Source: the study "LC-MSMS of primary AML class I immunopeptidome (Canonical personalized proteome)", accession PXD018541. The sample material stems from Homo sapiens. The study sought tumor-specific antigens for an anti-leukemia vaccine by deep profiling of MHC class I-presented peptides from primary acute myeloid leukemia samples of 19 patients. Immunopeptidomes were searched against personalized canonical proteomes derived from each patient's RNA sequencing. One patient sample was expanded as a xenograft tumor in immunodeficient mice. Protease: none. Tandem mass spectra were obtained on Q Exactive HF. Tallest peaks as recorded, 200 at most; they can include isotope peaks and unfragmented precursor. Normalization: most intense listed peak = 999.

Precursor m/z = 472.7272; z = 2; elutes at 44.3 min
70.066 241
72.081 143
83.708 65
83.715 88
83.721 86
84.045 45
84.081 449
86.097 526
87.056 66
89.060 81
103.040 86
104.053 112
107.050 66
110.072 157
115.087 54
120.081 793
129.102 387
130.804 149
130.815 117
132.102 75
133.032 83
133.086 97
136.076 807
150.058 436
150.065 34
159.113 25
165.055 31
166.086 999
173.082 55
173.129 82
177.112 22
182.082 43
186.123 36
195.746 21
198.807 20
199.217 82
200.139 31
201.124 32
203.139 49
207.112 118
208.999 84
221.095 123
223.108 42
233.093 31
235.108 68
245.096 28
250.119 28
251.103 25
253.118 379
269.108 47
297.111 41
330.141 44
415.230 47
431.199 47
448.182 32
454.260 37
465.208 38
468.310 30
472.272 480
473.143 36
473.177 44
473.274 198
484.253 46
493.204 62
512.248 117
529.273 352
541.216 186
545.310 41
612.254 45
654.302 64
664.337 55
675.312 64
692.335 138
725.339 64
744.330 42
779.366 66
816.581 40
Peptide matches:
1. KASGANYSF: 0.99
Precursor error: -0.1 ppm | Share of listed intensity explained: 45% | Bond coverage: 5 of 8 | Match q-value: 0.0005 | Measured neutral mass: 943.440 Da | Stretches of unproven order: K1-A2, S3-A5
Peak labels: y1 = 166.086; immonium Y = 136.076; immonium F = 120.081; immonium K-NH3 = 84.081; y2 = 253.118; b6 = 529.273; b7 = 692.335; b6-NH3 = 512.248; y2-H2O = 235.108; b8 = 779.366; immonium N = 87.056; b7-NH3 = 675.312; a7 = 664.337; b5 = 415.230; int(SGAN) = 330.141; int(YS-CO) = 223.108; int(YS-H2O) = 233.093; b2 = 200.139; int(YS) = 251.103